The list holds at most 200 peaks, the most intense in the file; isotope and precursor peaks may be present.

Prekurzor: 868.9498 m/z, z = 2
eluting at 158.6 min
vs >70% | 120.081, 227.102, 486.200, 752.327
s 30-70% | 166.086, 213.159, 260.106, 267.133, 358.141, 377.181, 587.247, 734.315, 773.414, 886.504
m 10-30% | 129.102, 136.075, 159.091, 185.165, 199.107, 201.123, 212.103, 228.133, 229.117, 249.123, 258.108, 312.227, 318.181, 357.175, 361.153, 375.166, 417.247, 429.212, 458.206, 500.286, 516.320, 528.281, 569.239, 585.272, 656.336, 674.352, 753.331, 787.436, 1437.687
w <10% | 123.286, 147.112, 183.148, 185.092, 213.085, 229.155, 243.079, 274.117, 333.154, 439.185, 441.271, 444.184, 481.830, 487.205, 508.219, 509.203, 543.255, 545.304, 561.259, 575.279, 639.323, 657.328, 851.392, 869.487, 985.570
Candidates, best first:
1. VLVEQGFIVPEMQTF	0.99
Precursor error: -0.3 ppm; Explained intensity: 72%; Backbone bonds with an ion: 8 of 14; Cleavage: one end was not made by the enzyme; Residues whose order the peaks leave open: V1-L2, Q5-F7, P10-Q13
Identified fragments: 120.08: imm(F) | 166.09: y1 | 185.17: a2 | 199.11: int. PE-CO | 201.12: int. VE-CO | 213.16: b2 | 227.10: int. PE | 229.12: int. VE | 249.12: y2-H2O | 258.11: int. EQ | 260.11: int. MQ | 267.13: y2 | 312.23: b3 | 318.18: int. GFI | 333.15: int. QGF | 357.18: int. VEQ | 358.14: int. PEM | 361.15: int. MQT | 377.18: y3-H2O | 417.25: int. GFIV | 441.27: b4 | 486.20: int. PEMQ | 487.21: int. PEMQ iso1 | 508.22: y4-H2O | 509.20: y4-NH3 | 587.25: int. PEMQT | 734.32: y6-H2O | 752.33: y6 | 753.33: y6 iso1 | 773.41: b7 | 851.39: y7 | 886.50: b8 | 985.57: b9

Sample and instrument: The digestion used trypsin. Data acquired on Q Exactive Plus.